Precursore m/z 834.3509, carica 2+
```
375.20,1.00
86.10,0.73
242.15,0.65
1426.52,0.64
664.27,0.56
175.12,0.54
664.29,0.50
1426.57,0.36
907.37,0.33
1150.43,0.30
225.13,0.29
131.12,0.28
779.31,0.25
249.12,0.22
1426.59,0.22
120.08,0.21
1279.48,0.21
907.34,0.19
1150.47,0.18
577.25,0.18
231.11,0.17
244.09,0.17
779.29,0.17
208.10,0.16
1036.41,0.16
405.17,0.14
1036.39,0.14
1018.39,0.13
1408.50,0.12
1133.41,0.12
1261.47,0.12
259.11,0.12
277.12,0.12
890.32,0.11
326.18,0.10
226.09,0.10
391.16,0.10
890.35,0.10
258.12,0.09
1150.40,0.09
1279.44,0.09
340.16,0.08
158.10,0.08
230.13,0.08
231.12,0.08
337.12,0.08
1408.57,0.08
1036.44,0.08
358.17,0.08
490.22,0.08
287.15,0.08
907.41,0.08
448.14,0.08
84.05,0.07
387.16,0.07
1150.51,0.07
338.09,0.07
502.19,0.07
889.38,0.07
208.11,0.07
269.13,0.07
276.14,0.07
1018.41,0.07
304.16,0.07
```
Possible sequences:
1. IQFENEQDSSDAER (99%)
PTMs: none; Chemical formula: C67H102N20O30; Precursor mass error: -11.9 ppm; Bond coverage: 12 of 13; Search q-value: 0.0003; From protein: Protein translocase subunit SecA (secA, O25475); Position in protein: 785-798; Observed mass: 1666.687 Da
Ion assignments: 175.12 = y1, 304.16 = y2, 375.20 = y3, 490.22 = y4, 577.25 = y5, 664.29 = y6, 779.31 = y7, 907.37 = y8, 1036.41 = y9, 1150.47 = y10, 1279.48 = y11, 1426.57 = y12, 242.15 = b2, 158.10 = y1-NH3, 358.17 = y3-NH3, 889.38 = y8-H2O, 890.35 = y8-NH3, 1018.41 = y9-H2O, 1133.41 = y10-NH3, 1408.57 = y12-H2O, 225.13 = b2-NH3, 244.09 = int EN, 387.16 = int QFE-H2O, 391.16 = int FEN, 405.17 = int QFE

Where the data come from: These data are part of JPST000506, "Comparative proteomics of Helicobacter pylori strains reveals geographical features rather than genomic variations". The digesting enzyme was trypsin.